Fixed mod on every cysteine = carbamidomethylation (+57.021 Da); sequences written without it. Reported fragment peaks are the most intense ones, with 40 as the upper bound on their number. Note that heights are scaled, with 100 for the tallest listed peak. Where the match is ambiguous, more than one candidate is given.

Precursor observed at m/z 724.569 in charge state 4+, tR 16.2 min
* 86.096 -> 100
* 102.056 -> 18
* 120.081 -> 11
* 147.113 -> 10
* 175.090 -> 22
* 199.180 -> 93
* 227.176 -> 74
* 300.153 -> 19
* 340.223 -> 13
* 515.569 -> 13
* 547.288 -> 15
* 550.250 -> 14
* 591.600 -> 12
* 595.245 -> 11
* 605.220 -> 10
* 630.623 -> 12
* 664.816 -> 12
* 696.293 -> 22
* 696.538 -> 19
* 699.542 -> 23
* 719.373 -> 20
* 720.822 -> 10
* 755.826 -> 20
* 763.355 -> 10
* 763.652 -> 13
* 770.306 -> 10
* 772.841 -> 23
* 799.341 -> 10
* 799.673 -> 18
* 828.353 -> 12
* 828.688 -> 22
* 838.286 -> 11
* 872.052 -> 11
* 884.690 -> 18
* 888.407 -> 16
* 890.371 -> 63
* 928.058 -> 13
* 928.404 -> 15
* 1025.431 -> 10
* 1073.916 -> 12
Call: LLGESSFNCDDISEGENKHSEPSTSR
Estimated confidence: 90%
Other candidates: none found
Molecular formula: C117H183N35O49S; Calculated monoisotopic mass: 2894.2625 Da; Cleavages seen: 9 of 25; Source protein: A-kinase anchoring protein 4 (AKAP4, F6Y5Z4); Protein positions: 629-654; Species: Equus caballus
Fragment assignments: 547.288: y_5, 763.355: y_7 +SE, 664.816: y_12^2+, 772.841: y_14^2+ +SE, 515.569: y_14^3+, 591.600: y_16^3+ +DI, 799.341: y_21^3+, 828.353: y_22^3+ +S, 890.371: y_24^3+ +GE, 928.058: y_25^3+ +L, 227.176: b_2 +LL, 720.822: y_13-NH3^2+, 199.180: a_2, 300.153: LGE internal, 86.096: L/I immonium, 102.056: E immonium, 120.081: F immonium, 799.673: y_21^3+ isotope, 828.688: y_22^3+ isotope

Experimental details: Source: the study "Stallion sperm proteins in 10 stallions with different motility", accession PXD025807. Sample organism: Equus caballus. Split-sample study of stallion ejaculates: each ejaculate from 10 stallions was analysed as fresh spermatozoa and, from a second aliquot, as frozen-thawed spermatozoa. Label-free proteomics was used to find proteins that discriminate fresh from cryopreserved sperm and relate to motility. Recorded for this sample: material: spermatozoa; method: reversed-phase UHPLC, positive ESI, Q-TOF, auto MS/MS, label-free. Protein digestion was performed with trypsin. These are CID spectra.